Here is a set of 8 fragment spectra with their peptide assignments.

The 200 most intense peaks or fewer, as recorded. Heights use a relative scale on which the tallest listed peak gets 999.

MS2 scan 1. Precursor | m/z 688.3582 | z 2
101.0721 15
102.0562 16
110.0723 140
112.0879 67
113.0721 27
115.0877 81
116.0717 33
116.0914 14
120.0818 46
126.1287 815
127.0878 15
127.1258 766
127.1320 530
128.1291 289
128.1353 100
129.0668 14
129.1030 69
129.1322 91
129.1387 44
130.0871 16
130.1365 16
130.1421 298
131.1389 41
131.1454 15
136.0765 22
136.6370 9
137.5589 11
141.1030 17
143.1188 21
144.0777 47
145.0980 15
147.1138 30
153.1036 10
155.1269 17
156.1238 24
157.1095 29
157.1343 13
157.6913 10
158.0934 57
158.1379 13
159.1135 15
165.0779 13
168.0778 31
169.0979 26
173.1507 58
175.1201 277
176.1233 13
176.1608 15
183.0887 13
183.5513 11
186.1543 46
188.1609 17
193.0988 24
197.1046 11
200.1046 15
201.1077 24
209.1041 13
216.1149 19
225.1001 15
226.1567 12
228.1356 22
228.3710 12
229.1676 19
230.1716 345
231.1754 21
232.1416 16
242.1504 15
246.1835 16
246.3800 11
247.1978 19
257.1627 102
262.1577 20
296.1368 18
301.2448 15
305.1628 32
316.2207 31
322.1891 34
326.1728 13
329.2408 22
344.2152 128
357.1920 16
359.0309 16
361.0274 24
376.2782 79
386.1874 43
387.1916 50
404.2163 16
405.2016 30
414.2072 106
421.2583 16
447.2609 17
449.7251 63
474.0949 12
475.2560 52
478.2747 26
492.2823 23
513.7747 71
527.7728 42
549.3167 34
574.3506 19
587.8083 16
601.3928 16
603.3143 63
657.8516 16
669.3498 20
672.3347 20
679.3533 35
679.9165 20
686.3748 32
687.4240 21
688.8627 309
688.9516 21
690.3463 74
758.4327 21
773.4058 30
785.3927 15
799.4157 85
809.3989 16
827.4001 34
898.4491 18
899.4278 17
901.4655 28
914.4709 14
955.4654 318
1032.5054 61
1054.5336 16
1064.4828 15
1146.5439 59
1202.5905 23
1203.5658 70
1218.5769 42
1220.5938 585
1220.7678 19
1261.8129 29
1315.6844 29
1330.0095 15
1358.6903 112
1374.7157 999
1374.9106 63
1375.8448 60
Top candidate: [TMT6plex]-NMQSHAGVFR
Certainty: 99%
Peak identities: 101.0721 Imm-Q, 110.0723 Imm-H, 112.0879 Imm-R-NH3, 120.0818 Imm-F, 126.1287 tag reporter, 127.1258 tag reporter, 127.1320 tag reporter, 128.1291 tag reporter, 128.1353 tag reporter, 129.1322 tag reporter, 129.1387 tag reporter, 130.1365 tag reporter, 130.1421 tag reporter, 131.1389 tag reporter, 131.1454 tag reporter, 157.1095 y1-H2O, 158.0934 y1-NH3, 175.1201 y1, 176.1233 y1 13C, 228.1356 internal AGV, 230.1716 tag ion, 231.1754 tag ion 13C, 296.1368 internal SHA, 305.1628 y2-NH3, 316.2207 a1, 322.1891 y2, 344.2152 b1, 405.2016 b5-H2O++, 414.2072 b5++, 421.2583 y3, 447.2609 a2, 449.7251 b6++, 475.2560 b2, 478.2747 y4, 527.7728 b8++, 549.3167 y5, 603.3143 b3, 669.3498 y6-NH3, 672.3347 b4-H2O, 679.3533 precursor-H2O++, 686.3748 y6, 690.3463 b4, 773.4058 y7, 799.4157 a5, 809.3989 b5-H2O, 827.4001 b5, 898.4491 b6, 901.4655 y8, 955.4654 b7, 1032.5054 y9, 1054.5336 b8

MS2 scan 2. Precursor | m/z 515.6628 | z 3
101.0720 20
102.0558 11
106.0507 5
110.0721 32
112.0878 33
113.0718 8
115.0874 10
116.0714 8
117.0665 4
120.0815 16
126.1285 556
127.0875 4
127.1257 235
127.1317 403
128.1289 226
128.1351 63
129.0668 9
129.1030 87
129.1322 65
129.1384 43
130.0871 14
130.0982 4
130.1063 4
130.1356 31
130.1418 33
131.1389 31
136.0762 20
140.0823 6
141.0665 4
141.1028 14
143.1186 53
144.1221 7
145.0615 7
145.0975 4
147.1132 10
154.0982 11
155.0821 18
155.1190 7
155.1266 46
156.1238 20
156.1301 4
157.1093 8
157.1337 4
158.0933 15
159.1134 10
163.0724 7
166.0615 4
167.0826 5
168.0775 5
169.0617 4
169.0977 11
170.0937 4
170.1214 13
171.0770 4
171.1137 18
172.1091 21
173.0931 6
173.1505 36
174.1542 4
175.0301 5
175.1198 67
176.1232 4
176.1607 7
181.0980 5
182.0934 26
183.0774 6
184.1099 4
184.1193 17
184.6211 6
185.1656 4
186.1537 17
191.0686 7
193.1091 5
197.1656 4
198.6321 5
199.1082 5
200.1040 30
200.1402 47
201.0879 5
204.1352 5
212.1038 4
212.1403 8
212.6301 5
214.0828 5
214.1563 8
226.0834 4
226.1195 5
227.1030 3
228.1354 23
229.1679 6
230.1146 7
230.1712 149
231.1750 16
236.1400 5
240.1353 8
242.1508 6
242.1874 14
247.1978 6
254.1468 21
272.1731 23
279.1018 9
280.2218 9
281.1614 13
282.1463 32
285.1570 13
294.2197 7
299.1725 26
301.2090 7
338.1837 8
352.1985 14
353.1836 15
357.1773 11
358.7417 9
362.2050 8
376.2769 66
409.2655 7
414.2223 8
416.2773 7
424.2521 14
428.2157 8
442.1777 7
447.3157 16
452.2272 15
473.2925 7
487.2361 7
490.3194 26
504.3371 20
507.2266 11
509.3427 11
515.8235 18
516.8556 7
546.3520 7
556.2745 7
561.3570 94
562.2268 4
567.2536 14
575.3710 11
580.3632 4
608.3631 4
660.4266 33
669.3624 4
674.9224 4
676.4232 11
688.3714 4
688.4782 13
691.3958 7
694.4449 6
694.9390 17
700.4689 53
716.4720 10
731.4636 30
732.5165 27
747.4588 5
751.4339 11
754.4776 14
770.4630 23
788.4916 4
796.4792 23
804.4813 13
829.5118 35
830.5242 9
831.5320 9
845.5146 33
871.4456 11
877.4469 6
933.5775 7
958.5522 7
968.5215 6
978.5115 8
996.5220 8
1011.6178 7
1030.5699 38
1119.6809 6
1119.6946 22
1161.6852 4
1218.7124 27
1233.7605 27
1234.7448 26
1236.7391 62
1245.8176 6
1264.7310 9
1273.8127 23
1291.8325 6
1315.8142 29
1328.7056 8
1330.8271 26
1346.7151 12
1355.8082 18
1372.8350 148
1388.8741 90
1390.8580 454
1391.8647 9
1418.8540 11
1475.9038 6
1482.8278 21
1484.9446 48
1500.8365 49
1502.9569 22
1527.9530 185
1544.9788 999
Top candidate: [TMT6plex]-K[TMT6plex]EEAK[TMT6plex]PR
Certainty: 90%
Peak identities: 102.0558 Imm-E, 112.0878 Imm-R-NH3, 126.1285 tag reporter, 127.1257 tag reporter, 127.1317 tag reporter, 128.1289 tag reporter, 128.1351 tag reporter, 129.1322 tag reporter, 129.1384 tag reporter, 130.1356 tag reporter, 130.1418 tag reporter, 131.1389 tag reporter, 157.1093 y1-H2O, 158.0933 y1-NH3, 175.1198 y1, 176.1232 y1 13C, 230.1712 tag ion, 231.1750 tag ion 13C, 272.1731 y2, 294.2197 b1++, 358.7417 b2++, 688.4782 a2, 700.4689 y4, 716.4720 b2, 829.5118 y5, 845.5146 b3, 958.5522 y6, 1245.8176 a5, 1273.8127 b5, 1544.9788 precursor

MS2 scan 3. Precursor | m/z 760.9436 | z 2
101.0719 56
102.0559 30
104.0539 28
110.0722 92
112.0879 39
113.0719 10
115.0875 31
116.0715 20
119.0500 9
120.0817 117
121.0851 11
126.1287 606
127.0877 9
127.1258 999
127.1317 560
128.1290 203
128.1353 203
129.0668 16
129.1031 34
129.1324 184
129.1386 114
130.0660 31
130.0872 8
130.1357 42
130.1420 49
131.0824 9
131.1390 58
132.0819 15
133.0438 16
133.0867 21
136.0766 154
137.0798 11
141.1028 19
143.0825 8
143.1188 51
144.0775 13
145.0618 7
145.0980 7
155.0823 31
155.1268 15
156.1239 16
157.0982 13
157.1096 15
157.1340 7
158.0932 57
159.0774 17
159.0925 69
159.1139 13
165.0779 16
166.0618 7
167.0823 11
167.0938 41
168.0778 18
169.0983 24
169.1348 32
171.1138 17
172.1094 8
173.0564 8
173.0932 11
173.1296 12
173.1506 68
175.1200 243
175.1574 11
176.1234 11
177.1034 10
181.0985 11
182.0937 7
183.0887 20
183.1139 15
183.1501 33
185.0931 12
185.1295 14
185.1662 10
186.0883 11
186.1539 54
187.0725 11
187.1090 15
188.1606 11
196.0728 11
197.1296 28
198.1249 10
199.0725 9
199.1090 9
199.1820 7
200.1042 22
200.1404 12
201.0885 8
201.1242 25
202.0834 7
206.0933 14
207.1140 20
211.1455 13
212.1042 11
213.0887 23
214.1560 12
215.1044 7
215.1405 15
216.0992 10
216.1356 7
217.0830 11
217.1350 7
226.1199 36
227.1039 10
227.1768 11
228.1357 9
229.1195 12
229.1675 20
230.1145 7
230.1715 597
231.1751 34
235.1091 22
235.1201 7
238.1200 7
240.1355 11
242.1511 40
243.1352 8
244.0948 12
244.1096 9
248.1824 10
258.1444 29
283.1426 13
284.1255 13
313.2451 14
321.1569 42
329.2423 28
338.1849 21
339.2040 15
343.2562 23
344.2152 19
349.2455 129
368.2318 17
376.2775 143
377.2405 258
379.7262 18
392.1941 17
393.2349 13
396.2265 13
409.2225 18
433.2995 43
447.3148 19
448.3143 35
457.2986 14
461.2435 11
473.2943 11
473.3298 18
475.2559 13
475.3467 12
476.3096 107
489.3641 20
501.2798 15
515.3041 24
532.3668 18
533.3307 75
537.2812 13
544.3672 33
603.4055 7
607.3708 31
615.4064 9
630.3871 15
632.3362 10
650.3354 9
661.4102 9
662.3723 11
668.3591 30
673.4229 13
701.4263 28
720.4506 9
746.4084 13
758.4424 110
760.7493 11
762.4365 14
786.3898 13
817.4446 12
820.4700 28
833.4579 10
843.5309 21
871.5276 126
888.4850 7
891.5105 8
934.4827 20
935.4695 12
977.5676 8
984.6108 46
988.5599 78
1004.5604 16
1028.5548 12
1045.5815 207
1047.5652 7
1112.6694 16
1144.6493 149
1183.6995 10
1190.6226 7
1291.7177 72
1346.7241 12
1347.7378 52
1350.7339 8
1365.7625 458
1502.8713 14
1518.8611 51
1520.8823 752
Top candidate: [TMT6plex]-FVGPAGLLQAYR
Certainty: 99%
Peak identities: 101.0719 Imm-Q, 112.0879 Imm-R-NH3, 120.0817 Imm-F, 121.0851 Imm-F 13C, 126.1287 tag reporter, 127.1258 tag reporter, 127.1317 tag reporter, 128.1290 tag reporter, 128.1353 tag reporter, 129.1324 tag reporter, 129.1386 tag reporter, 130.1357 tag reporter, 130.1420 tag reporter, 131.1390 tag reporter, 136.0766 Imm-Y, 137.0798 Imm-Y 13C, 157.1096 y1-H2O, 158.0932 y1-NH3, 175.1200 y1, 176.1234 y1 13C, 226.1199 internal GPA, 230.1715 tag ion, 231.1751 tag ion 13C, 242.1511 internal AGL, 283.1426 internal GPAG, 321.1569 y2-NH3, 338.1849 y2, 339.2040 internal PAGL, 349.2455 a1, 377.2405 b1, 392.1941 y3-NH3, 409.2225 y3, 448.3143 a2, 476.3096 b2, 533.3307 b3, 537.2812 y4, 630.3871 b4, 673.4229 a5, 701.4263 b5, 758.4424 b6, 820.4700 y7, 843.5309 a7, 871.5276 b7, 891.5105 y8, 984.6108 b8, 988.5599 y9, 1028.5548 y10-NH3, 1045.5815 y10, 1112.6694 b9, 1144.6493 y11, 1183.6995 b10, 1520.8823 precursor

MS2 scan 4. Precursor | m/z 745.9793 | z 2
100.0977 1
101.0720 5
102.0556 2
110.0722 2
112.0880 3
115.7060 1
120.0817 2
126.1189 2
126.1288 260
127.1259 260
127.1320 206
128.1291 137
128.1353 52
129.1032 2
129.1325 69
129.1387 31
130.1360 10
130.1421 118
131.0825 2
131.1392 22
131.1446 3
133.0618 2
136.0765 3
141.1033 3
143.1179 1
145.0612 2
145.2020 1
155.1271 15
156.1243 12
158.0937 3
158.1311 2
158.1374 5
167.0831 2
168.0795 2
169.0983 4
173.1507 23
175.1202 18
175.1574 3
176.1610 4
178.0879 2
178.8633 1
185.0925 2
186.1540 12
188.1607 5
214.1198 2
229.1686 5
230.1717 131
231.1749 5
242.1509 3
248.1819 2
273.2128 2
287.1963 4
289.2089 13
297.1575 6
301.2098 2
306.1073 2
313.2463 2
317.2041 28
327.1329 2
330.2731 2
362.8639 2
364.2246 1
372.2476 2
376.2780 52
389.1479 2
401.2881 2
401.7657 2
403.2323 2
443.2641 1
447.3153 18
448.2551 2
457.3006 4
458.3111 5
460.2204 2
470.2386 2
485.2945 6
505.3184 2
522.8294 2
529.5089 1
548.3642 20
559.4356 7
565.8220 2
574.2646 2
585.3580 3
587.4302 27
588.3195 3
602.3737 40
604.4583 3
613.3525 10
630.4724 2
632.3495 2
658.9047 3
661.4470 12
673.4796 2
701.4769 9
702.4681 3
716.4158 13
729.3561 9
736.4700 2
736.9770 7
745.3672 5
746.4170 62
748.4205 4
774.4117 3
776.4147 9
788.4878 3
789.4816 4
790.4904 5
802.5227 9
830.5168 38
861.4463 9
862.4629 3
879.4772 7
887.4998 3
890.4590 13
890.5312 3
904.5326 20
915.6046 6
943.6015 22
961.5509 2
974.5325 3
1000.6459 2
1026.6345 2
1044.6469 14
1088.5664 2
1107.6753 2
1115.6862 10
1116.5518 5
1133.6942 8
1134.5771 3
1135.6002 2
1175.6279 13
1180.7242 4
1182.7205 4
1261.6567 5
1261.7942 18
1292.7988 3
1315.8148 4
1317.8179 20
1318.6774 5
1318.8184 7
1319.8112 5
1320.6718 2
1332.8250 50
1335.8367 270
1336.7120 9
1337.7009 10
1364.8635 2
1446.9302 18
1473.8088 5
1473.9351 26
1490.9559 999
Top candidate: [TMT6plex]-K[TMT6plex]NEITAK[TMT6plex]
Certainty: 90%
Peak identities: 102.0556 Imm-E, 126.1189 tag reporter, 126.1288 tag reporter, 127.1259 tag reporter, 127.1320 tag reporter, 128.1291 tag reporter, 128.1353 tag reporter, 129.1325 tag reporter, 129.1387 tag reporter, 130.1360 tag reporter, 130.1421 tag reporter, 131.1392 tag reporter, 131.1446 tag reporter, 230.1717 tag ion, 231.1749 tag ion 13C, 376.2780 y1, 447.3153 y2, 522.8294 b5++, 548.3642 y3, 559.4356 a1, 587.4302 b1, 661.4470 y4, 673.4796 a2, 701.4769 b2, 736.9770 precursor-H2O++, 790.4904 y5, 802.5227 a3, 830.5168 b3, 887.4998 y6-NH3, 904.5326 y6, 915.6046 a4, 943.6015 b4, 1026.6345 b5-H2O, 1044.6469 b5, 1115.6862 b6, 1490.9559 precursor

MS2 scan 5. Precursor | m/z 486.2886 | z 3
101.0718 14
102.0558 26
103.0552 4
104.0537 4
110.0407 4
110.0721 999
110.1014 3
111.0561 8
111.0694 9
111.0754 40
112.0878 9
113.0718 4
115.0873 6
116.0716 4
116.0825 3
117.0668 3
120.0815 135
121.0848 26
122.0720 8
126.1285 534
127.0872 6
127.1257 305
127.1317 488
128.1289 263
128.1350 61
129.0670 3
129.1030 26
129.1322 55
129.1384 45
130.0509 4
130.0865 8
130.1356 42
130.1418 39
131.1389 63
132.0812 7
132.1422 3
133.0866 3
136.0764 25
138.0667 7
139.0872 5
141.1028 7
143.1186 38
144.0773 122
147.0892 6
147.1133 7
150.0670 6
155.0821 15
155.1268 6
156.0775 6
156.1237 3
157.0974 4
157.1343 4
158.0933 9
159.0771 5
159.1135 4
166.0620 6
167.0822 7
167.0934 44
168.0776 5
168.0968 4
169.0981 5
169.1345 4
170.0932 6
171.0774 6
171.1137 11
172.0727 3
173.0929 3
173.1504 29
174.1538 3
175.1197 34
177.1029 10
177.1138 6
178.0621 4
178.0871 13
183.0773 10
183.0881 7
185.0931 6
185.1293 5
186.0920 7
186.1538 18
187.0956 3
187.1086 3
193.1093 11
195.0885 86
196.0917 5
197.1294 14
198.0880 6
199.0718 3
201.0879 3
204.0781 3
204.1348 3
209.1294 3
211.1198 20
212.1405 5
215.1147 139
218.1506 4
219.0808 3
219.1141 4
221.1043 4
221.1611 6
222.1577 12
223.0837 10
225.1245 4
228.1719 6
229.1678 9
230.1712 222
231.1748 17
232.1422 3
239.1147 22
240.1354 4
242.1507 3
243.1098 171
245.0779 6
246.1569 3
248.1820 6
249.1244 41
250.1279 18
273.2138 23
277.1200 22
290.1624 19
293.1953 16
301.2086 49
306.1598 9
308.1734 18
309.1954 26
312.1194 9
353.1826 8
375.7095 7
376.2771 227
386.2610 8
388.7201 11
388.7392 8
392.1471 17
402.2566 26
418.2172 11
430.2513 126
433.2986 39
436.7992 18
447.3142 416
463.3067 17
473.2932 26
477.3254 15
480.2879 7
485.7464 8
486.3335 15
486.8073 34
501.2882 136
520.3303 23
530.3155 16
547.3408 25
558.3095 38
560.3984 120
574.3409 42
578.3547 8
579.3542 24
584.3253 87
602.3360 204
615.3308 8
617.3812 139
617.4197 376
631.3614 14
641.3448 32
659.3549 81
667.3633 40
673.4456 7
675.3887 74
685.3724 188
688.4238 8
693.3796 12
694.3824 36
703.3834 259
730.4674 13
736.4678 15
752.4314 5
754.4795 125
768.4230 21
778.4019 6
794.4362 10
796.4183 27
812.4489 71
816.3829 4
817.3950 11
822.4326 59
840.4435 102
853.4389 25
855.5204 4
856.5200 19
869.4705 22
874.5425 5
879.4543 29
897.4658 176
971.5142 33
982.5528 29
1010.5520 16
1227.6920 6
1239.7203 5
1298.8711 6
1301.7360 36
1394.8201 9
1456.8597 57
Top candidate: [TMT6plex]-AEATTHGIAK[TMT6plex]
Certainty: 99%
Peak identities: 102.0558 Imm-E, 110.0721 Imm-H, 126.1285 tag reporter, 127.1257 tag reporter, 127.1317 tag reporter, 128.1289 tag reporter, 128.1350 tag reporter, 129.1322 tag reporter, 129.1384 tag reporter, 130.1356 tag reporter, 130.1418 tag reporter, 131.1389 tag reporter, 132.1422 tag reporter 13C, 143.1186 internal GI-CO, 155.0821 internal AT-H2O, 157.1343 internal IA-CO, 167.0934 internal HG-CO, 168.0968 internal HG-CO 13C, 171.1137 internal GI, 173.0929 internal AT, 183.0773 internal EA-H2O, 185.1293 internal IA, 195.0885 internal HG, 196.0917 internal HG 13C, 201.0879 internal EA, 211.1198 internal TH-CO, 221.1043 internal TH-H2O, 230.1712 tag ion, 231.1748 tag ion 13C, 239.1147 internal TH, 242.1507 internal GIA, 273.2138 a1, 301.2086 b1, 308.1734 internal HGI, 376.2771 y1, 402.2566 a2, 430.2513 b2, 447.3142 y2, 473.2932 a3, 480.2879 precursor-H2O+++, 501.2882 b3, 560.3984 y3, 574.3409 a4, 584.3253 b4-H2O, 602.3360 b4, 617.4197 y4, 675.3887 a5, 685.3724 b5-H2O, 703.3834 b5, 754.4795 y5, 812.4489 a6, 822.4326 b6-H2O, 840.4435 b6, 855.5204 y6, 869.4705 a7, 879.4543 b7-H2O, 897.4658 b7, 982.5528 a8, 1010.5520 b8, 1456.8597 precursor

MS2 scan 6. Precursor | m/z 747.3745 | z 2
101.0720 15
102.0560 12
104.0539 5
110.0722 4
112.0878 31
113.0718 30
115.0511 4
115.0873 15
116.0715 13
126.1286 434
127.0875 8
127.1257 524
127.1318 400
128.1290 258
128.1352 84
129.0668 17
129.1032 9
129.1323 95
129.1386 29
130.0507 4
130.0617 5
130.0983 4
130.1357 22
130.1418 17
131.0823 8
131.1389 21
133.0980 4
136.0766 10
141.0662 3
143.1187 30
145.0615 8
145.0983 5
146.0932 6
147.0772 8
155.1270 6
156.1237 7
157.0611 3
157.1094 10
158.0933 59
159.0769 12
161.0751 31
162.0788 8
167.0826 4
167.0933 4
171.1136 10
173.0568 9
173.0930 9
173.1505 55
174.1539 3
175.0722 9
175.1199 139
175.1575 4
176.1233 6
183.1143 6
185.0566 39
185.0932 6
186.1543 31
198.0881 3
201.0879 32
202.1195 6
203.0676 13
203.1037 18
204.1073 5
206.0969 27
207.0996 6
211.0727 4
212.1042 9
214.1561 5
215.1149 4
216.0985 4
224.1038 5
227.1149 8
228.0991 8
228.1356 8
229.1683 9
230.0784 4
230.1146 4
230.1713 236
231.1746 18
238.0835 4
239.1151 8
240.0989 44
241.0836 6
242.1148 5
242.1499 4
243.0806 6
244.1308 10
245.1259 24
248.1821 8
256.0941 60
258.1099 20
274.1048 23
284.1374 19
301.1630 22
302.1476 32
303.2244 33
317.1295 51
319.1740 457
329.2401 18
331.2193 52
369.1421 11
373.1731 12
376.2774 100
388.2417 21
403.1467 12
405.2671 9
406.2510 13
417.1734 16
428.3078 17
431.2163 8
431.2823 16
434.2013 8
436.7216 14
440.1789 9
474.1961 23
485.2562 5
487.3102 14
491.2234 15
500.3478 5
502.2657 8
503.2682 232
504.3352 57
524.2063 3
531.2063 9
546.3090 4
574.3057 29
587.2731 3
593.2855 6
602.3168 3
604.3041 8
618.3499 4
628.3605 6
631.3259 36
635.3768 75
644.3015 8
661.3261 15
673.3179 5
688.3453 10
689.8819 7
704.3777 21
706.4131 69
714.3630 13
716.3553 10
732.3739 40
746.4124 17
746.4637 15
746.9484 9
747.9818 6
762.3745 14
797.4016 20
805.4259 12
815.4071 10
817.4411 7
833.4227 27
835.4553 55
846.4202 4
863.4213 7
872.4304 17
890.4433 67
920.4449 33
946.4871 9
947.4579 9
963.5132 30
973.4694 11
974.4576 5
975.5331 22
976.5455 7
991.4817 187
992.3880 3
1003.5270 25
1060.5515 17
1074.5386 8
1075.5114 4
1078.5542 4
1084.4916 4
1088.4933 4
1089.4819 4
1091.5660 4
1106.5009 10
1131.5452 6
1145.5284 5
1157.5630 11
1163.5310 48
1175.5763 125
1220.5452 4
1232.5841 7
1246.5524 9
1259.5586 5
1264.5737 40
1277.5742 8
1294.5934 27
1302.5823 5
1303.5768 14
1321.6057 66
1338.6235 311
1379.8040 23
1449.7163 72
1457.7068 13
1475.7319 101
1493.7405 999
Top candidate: [TMT6plex]-TGDAGTTGLGDGSR
Certainty: 99%
Peak identities: 112.0878 Imm-R-NH3, 126.1286 tag reporter, 127.1257 tag reporter, 127.1318 tag reporter, 128.1290 tag reporter, 128.1352 tag reporter, 129.1323 tag reporter, 129.1386 tag reporter, 130.1357 tag reporter, 130.1418 tag reporter, 131.1389 tag reporter, 157.1094 y1-H2O, 158.0933 y1-NH3, 175.1199 y1, 176.1233 y1 13C, 212.1042 internal AGT-H2O, 228.1356 internal GLG, 230.0784 internal GDG, 230.1146 internal AGT, 230.1713 tag ion, 231.1746 tag ion 13C, 245.1259 y2-NH3, 301.1630 y3-H2O, 302.1476 y3-NH3, 303.2244 a1, 319.1740 y3, 331.2193 b1, 373.1731 y8-NH3++, 388.2417 b2, 417.1734 y4-NH3, 434.2013 y4, 474.1961 y5-NH3, 485.2562 b3-H2O, 491.2234 y5, 503.2682 b3, 546.3090 a4, 574.3057 b4, 587.2731 y6-NH3, 604.3041 y6, 631.3259 b5, 644.3015 y7-NH3, 661.3261 y7, 704.3777 a6, 714.3630 b6-H2O, 732.3739 b6, 762.3745 y8, 805.4259 a7, 815.4071 b7-H2O, 833.4227 b7, 863.4213 y9, 872.4304 b8-H2O, 890.4433 b8, 920.4449 y10, 973.4694 y11-H2O, 974.4576 y11-NH3, 975.5331 a9, 991.4817 y11, 1003.5270 b9, 1060.5515 b10, 1088.4933 y12-H2O, 1089.4819 y12-NH3, 1106.5009 y12, 1145.5284 y13-H2O, 1157.5630 b11-H2O, 1163.5310 y13, 1175.5763 b11, 1493.7405 precursor

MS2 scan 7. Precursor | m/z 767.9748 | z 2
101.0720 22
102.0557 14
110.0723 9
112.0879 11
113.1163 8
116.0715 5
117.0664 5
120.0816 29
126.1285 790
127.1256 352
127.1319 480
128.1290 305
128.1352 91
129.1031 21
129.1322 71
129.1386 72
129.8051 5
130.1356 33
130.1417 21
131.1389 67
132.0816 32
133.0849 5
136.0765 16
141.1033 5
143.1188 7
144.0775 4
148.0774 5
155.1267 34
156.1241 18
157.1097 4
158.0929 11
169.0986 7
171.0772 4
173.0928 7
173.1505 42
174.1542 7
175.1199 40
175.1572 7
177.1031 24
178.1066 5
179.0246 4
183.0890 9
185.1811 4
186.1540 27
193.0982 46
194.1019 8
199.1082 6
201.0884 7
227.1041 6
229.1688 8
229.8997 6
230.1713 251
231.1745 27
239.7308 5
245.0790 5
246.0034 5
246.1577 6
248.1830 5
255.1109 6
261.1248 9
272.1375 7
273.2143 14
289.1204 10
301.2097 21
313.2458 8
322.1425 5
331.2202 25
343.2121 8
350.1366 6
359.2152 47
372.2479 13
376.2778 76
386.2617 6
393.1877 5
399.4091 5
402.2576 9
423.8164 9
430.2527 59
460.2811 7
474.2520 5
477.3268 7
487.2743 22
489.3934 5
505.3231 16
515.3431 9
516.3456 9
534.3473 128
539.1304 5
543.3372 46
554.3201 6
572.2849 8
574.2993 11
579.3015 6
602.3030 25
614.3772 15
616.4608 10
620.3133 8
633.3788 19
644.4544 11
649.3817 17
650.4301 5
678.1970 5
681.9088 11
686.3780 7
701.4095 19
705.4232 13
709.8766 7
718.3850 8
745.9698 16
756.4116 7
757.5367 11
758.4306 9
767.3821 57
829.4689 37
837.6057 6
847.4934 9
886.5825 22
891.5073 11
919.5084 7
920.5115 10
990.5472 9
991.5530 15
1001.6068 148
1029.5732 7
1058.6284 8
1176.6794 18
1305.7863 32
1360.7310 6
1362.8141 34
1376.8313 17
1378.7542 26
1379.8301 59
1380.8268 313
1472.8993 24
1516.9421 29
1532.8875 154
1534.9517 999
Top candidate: [TMT6plex]-GK[TMT6plex]LEDGTK[TMT6plex]
Certainty: 90%
Peak identities: 102.0557 Imm-E, 126.1285 tag reporter, 127.1256 tag reporter, 127.1319 tag reporter, 128.1290 tag reporter, 128.1352 tag reporter, 129.1322 tag reporter, 129.1386 tag reporter, 130.1356 tag reporter, 130.1417 tag reporter, 131.1389 tag reporter, 230.1713 tag ion, 231.1745 tag ion 13C, 376.2778 y1, 477.3268 y2, 534.3473 y3, 616.4608 a2, 644.4544 b2, 649.3817 y4, 757.5367 b3, 886.5825 b4, 891.5073 y6, 1001.6068 b5, 1058.6284 b6, 1534.9517 precursor

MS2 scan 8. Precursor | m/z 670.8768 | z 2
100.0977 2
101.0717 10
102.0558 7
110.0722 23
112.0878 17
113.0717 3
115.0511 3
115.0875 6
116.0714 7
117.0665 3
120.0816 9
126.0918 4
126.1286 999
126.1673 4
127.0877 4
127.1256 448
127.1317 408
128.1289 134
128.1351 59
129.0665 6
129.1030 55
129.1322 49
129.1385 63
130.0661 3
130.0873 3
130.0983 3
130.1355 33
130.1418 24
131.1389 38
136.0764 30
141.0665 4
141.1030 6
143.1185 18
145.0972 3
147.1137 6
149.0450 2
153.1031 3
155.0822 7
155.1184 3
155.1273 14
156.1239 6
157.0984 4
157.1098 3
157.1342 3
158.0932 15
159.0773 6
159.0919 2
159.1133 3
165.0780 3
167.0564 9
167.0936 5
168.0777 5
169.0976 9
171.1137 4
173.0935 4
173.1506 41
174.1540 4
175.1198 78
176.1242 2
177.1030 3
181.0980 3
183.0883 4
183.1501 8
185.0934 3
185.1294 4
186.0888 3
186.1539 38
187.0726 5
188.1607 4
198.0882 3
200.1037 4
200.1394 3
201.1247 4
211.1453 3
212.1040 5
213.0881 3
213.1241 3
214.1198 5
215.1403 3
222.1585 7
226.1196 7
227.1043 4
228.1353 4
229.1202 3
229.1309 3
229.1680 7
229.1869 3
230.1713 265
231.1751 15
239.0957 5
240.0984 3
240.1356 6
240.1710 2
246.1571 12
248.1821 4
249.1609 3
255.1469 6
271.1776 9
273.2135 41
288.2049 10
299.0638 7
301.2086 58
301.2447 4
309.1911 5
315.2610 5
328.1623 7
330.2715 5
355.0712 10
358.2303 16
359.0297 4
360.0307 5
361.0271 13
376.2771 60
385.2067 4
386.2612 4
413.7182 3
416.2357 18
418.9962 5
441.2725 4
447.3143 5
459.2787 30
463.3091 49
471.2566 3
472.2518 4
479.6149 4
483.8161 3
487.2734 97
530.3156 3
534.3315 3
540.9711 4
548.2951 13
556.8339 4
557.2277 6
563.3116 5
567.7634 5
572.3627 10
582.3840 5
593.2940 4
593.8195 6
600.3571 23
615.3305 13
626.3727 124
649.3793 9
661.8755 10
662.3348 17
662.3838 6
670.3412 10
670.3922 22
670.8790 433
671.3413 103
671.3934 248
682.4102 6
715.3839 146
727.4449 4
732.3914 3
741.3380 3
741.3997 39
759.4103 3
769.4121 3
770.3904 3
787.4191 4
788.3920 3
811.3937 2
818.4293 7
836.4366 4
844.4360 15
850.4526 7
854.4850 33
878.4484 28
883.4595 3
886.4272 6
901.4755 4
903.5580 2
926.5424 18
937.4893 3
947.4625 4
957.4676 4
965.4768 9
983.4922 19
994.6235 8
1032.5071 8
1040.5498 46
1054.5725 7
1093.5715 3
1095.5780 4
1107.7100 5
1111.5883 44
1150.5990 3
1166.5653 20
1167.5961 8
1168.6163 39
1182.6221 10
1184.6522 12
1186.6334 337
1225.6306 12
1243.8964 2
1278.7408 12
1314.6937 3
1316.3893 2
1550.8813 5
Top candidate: [TMT6plex]-AGEIDYSK[TMT6plex]
Certainty: 99%
Peak identities: 102.0558 Imm-E, 126.1286 tag reporter, 127.1256 tag reporter, 127.1317 tag reporter, 128.1289 tag reporter, 128.1351 tag reporter, 129.1322 tag reporter, 129.1385 tag reporter, 130.1355 tag reporter, 130.1418 tag reporter, 131.1389 tag reporter, 136.0764 Imm-Y, 230.1713 tag ion, 231.1751 tag ion 13C, 273.2135 a1, 301.2086 b1, 358.2303 b2, 376.2771 y1, 459.2787 a3, 463.3091 y2, 487.2734 b3, 572.3627 a4, 600.3571 b4, 626.3727 y3, 661.8755 precursor-H2O++, 670.8790 precursor++, 715.3839 b5, 741.3997 y4, 850.4526 a6, 854.4850 y5, 878.4484 b6, 937.4893 a7, 947.4625 b7-H2O, 965.4768 b7, 1040.5498 y7

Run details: Taxonomy: Cupriavidus necator H16. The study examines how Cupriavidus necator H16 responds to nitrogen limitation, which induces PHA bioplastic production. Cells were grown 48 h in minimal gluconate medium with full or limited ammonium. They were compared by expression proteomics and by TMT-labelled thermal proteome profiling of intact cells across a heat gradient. enzyme=trypsin. Acquisition instrument: Q Exactive. Fragment peaks have been charge-reduced to 1+ wherever their charge could be determined.